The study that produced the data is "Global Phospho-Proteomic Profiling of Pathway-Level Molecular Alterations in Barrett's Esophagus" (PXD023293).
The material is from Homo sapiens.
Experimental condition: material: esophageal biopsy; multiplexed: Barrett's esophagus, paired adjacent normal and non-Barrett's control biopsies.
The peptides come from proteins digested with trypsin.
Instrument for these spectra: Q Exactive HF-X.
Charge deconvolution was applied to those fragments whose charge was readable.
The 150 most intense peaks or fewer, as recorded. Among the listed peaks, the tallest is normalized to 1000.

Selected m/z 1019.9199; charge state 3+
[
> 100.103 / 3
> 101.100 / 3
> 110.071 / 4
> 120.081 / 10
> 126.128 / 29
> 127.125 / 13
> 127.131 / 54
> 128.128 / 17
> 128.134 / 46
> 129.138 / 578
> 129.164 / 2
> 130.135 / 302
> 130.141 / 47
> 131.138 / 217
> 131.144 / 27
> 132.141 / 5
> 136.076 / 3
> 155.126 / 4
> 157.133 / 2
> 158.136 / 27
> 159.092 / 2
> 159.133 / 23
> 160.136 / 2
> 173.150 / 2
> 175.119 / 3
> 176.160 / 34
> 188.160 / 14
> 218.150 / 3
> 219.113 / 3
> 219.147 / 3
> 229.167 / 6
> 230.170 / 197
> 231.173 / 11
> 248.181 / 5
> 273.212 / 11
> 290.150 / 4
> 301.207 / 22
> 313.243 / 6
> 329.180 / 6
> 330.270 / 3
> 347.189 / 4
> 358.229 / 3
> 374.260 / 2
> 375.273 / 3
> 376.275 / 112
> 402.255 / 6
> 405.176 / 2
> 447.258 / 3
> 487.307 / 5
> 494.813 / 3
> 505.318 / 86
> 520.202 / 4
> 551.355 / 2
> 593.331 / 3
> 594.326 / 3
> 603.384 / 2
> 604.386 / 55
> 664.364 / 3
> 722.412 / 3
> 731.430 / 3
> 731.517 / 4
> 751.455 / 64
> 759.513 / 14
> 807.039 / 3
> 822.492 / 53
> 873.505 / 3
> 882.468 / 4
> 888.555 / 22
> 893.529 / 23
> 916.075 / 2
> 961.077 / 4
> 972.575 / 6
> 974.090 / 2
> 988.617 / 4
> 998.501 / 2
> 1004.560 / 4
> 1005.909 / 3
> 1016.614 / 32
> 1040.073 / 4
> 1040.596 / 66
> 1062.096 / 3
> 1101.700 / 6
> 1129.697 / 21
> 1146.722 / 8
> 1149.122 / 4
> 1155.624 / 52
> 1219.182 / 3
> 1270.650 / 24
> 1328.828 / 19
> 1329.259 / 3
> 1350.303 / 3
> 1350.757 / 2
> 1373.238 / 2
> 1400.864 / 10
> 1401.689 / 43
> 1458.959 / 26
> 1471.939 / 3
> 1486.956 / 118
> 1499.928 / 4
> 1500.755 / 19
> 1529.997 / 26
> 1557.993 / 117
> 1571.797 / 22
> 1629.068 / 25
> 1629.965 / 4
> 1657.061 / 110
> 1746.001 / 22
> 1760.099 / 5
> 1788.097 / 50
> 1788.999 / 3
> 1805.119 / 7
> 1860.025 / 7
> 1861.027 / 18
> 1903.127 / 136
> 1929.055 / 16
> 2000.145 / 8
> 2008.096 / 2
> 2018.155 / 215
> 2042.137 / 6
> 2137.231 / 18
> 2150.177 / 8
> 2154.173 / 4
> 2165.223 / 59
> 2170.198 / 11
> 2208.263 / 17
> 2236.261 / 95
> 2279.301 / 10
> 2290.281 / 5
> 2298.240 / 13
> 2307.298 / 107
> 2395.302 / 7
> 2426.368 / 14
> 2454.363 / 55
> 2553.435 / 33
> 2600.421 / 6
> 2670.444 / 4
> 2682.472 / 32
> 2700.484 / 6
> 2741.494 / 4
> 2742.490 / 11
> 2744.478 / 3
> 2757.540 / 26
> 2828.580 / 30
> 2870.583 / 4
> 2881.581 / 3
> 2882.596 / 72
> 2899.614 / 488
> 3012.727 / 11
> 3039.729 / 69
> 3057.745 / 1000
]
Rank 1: [+229.1629]-ATK[+229.1629]EQLK[+229.1629]AVMDDFAAFVEK[+229.1629] [0.99]
Intensity explained: 81%
Bond coverage: 18 of 18
Protein's organism: Homo sapiens
Annotated peaks:
- 120.081: immonium F
- 126.128: tag reporter
- 127.125: tag reporter
- 127.131: tag reporter
- 128.128: tag reporter
- 128.134: tag reporter
- 129.138: tag reporter
- 130.135: tag reporter
- 130.141: tag reporter
- 131.138: tag reporter
- 131.144: tag reporter
- 132.141: tag reporter isotope
- 219.113: int(FA)
- 230.170: intact tag
- 231.173: intact tag isotope
- 273.212: a1
- 290.150: int(FAA)
- 301.207: b1
- 374.260: a2
- 376.275: y1
- 402.255: b2
- 405.176: int(DFAA)
- 487.307: y2-H2O
- 505.318: y2
- 604.386: y3
- 731.517: a3
- 751.455: y4
- 759.513: b3
- 822.492: y5
- 888.555: b4
- 893.529: y6
- 988.617: a5
- 1016.614: b5
- 1040.596: y7
- 1101.700: a6
- 1129.697: b6
- 1155.624: y8
- 1219.182: b16-NH3 2+
- 1270.650: y9
- 1401.689: y10
- 1458.959: a7
- 1486.956: b7
- 1500.755: y11
- 1529.997: a8
- 1557.993: b8
- 1571.797: y12
- 1629.068: a9
- 1657.061: b9
- 1760.099: a10
- 1788.097: b10
- 1903.127: b11
- 1929.055: y13
- 2000.145: b12-H2O
- 2018.155: b12
- 2042.137: y14
- 2137.231: a13
- 2165.223: b13
- 2170.198: y15
- 2208.263: a14
- 2236.261: b14
- 2279.301: a15
- 2290.281: b15-NH3
- 2307.298: b15
- 2426.368: a16
- 2454.363: b16
- 2553.435: b17
- 2682.472: b18
- 2757.540: y18
- 3057.745: prec